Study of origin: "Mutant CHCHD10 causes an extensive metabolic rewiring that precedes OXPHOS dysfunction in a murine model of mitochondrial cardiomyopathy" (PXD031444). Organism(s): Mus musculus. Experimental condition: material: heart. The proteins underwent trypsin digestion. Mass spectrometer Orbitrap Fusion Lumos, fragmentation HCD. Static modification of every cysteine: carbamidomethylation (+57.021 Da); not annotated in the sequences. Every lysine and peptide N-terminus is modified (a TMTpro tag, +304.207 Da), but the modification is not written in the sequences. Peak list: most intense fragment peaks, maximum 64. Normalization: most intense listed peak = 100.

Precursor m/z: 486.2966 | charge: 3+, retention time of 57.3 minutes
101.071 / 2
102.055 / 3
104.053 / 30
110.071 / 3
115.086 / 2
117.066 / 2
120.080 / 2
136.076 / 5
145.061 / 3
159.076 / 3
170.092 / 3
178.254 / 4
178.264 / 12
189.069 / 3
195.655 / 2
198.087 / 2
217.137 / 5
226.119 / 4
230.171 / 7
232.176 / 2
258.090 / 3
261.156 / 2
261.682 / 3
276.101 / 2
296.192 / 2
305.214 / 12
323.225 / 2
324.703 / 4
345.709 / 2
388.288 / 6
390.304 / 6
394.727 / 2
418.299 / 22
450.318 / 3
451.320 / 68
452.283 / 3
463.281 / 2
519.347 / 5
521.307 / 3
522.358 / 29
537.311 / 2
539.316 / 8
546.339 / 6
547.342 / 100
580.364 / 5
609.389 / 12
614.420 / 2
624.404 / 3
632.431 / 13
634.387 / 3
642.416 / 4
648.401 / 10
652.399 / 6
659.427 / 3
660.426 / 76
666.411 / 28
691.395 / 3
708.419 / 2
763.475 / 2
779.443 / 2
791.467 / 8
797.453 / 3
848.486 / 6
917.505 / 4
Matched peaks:
- y1, 451.32
- y2, 522.36
- y2++, 261.68
- y3, 609.39
- y4, 666.41
- y5, 797.45
- b1, 418.30
- b2, 547.34
- b3, 660.43
- b4, 791.47
- b5, 848.49
- y3-H2O++, 296.19
- y4-H2O, 648.40
- y4-H2O++, 324.70
- y5-H2O, 779.44
- b3-H2O, 642.42
- b6-H2O, 917.51
- a1, 390.30
- a2, 519.35
- a3, 632.43
- a4, 763.48
- int GS-CO, 117.07
- int GS, 145.06
- int SA, 159.08
- int MG, 189.07
- int MGS-H2O, 258.09
- int MGS, 276.10
- immonium E, 102.06
- immonium M, 104.05
- cleaved tag, 305.21
Assignment: IEIMGSAK
Est. probability: 0.99
PTMs: only the fixed ones | Molecular formula: C52[13C]14H115N11[15N]4O18S | Theoretical neutral mass: 1455.8616 Da | Precursor mass error: +4.3 ppm | Share of listed intensity explained: 79% | Backbone bonds with an ion: 7 of 7 | Source protein: Ryanodine receptor 2 (Ryr2, E9Q401) | Residues: 4135-4142 | Species: Mus musculus | Precursor neutral mass: 1455.868 Da